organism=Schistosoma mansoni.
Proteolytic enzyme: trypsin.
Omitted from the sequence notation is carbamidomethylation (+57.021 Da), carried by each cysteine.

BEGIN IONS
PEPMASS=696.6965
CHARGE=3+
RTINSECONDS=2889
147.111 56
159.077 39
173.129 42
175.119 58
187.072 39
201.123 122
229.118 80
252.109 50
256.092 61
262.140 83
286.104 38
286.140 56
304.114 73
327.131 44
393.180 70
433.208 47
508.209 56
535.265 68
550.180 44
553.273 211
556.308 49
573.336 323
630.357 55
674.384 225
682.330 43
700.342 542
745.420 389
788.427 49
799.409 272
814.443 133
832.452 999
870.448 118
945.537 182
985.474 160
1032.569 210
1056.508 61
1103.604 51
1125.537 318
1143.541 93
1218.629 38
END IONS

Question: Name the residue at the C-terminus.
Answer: R = arginine.

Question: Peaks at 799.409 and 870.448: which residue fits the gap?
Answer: The gap amounts to 71.039; the matching residue is alanine (A) at residue mass 71.037.

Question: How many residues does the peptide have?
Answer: Number of residues: 20.

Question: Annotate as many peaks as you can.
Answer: 175.12 y1, 573.34 y5, 674.38 y6, 745.42 y7, 832.45 y8, 945.54 y9, 1032.57 y10, 1103.60 y11, 1218.63 y12, 252.11 b2, 553.27 b5, 700.34 b6, 799.41 b7, 870.45 b8, 985.47 b9, 1056.51 b10, 1143.54 b11, 556.31 y5-17, 814.44 y8-18, 535.27 b5-18, 682.33 b6-18, 1125.54 b11-18, 159.08 int(AS), 173.13 int(SI-28), 187.07 int(AD), 201.12 int(SI), 286.14 int(VAD), 433.21 int(FVAD)

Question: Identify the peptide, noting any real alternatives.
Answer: HNSTIFVADASISATPTVTR
Certainty: very high, 99%

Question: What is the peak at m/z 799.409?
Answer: Identity of m/z 799.409: b7 - the first 7 residues (HNSTIFV), charge 1+.

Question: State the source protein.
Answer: Actin-related protein 2/3 complex subunit (A0A5K4F1Q8), residues 225 to 244.